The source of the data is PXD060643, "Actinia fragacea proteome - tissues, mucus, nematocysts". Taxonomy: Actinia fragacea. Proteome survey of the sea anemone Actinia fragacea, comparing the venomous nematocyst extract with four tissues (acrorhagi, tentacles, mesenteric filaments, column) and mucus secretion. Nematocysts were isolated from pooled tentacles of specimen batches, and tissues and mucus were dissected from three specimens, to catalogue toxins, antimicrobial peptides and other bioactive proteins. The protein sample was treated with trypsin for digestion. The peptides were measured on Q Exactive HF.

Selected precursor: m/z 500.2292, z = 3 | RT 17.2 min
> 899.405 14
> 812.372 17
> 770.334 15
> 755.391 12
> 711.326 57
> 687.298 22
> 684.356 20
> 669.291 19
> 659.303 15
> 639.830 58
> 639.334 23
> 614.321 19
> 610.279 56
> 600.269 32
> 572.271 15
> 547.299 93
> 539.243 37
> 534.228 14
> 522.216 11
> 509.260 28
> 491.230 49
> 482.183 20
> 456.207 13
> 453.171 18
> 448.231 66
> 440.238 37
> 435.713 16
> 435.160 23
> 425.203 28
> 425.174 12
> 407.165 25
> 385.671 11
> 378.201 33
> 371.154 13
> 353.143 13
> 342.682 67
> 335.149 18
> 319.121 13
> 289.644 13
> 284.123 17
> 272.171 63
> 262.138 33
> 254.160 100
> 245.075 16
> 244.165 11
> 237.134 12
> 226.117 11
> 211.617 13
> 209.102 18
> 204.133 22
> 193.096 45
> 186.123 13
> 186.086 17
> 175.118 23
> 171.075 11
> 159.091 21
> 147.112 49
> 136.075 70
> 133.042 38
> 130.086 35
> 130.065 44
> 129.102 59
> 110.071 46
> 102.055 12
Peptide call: RPWC(cam)STTANYDK (very high, 99%)
PTMs: carbamidomethylation on C4; Error: -0.9 ppm; Explained intensity: 45%; Backbone bonds with an ion: 10 of 11; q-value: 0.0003; Protein: Epididymal sperm-binding protein 1-like (LOC116287957, A0A6P8HCV8); Location: 162-173; Residues the ladder does not order: R1-P2
Explained peaks:
ion	m/z
y1	147.11
y2	262.14
y3	425.20
y4	539.24
y5	610.28
y6	711.33
y7	812.37
y8	899.41
b2	254.16
b3	440.24
b4	600.27
b5	687.30
y1-H2O	129.10
y1-NH3	130.09
y4-NH3	522.22
b2-NH3	237.13
b3-H2O^2+	211.62
b5-H2O	669.29
b5-H2O^2+	335.15
b6-H2O	770.33
b6-H2O^2+	385.67
a4	572.27
a5	659.30
imm(C(cam))	133.04
imm(Y)	136.08
imm(W)	159.09